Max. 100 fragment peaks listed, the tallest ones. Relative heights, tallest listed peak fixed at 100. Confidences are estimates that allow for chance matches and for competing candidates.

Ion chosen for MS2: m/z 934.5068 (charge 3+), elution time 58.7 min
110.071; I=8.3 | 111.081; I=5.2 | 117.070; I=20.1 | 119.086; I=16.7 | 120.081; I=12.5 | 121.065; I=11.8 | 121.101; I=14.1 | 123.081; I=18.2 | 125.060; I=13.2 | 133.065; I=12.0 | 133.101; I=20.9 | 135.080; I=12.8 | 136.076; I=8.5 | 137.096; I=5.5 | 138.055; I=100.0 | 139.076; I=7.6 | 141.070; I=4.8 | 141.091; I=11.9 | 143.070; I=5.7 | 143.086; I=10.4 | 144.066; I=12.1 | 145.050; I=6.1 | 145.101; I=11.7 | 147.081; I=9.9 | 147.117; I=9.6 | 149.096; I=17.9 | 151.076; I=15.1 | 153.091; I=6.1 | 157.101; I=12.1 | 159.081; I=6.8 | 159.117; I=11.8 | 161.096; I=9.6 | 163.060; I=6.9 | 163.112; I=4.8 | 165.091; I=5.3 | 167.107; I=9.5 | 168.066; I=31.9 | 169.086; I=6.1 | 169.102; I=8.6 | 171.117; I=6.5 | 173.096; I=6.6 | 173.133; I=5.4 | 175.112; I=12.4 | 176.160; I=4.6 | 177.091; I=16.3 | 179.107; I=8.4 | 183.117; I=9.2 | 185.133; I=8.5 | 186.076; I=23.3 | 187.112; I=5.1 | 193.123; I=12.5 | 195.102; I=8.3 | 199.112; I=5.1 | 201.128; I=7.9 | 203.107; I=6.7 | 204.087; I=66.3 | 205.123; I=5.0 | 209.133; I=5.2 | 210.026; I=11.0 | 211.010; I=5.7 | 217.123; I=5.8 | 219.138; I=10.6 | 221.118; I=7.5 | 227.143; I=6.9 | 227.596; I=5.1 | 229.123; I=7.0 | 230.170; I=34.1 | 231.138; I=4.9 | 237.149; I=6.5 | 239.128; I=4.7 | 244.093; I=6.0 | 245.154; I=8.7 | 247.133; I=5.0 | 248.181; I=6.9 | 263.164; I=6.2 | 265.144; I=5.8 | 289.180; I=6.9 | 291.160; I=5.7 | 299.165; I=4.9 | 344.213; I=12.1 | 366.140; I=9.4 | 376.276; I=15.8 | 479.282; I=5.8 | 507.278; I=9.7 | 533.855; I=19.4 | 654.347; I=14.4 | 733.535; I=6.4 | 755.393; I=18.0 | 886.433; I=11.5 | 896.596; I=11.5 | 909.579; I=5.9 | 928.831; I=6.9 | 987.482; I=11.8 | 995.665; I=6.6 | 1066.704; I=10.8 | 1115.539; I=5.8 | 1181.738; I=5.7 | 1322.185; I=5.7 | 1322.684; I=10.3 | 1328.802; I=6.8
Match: [TMT6plex]-NYFTMTQTEQFDAVYK[TMT6plex]K[TMT6plex], 0.99
Modifications: a TMT 6/10/11-plex tag on the N-terminus, a TMT 6/10/11-plex tag on K16 and a TMT 6/10/11-plex tag on K17; Chemical formula: C120[13C]12H200N25[15N]3O36S; Matched intensity: 21%; Backbone bonds with an ion: 14 of 16; Neutral mass: 2800.499 Da; Order not shown by the fragments: T8-Q10
What each peak is:
376.28 → y1
733.54 → y2
896.60 → y3
995.67 → y4
1066.70 → y5
533.86 → y5^2
1181.74 → y6
1328.80 → y7
344.21 → b1
507.28 → b2
654.35 → b3
755.39 → b4
886.43 → b5
987.48 → b6
1115.54 → b7
479.28 → a2
928.83 → prec-NH3^3
120.08 → Imm-F
136.08 → Imm-Y
230.17 → tag ion

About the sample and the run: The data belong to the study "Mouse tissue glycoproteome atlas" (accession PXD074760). The sample under study is from Mus musculus. This study builds a tissue-resolved N-glycoproteome and proteome atlas of adult male and female C57BL/6N mice across 19 tissues to find sex-linked glycosylation differences. For each tissue, digests from five male and five female mice plus a pooled reference were TMT11plex-labelled, then analysed as HILIC-enriched glycopeptide and unenriched peptide fractions. Recorded for this sample: strain: C57BL/6N; material: small intestine; extract: glycopeptide enriched (ZIC-HILIC); sex: 5 male and 5 female mice plus pooled reference in one TMT set. Peptides were generated by digestion with trypsin. Acquisition: HCD on Orbitrap Exploris 240.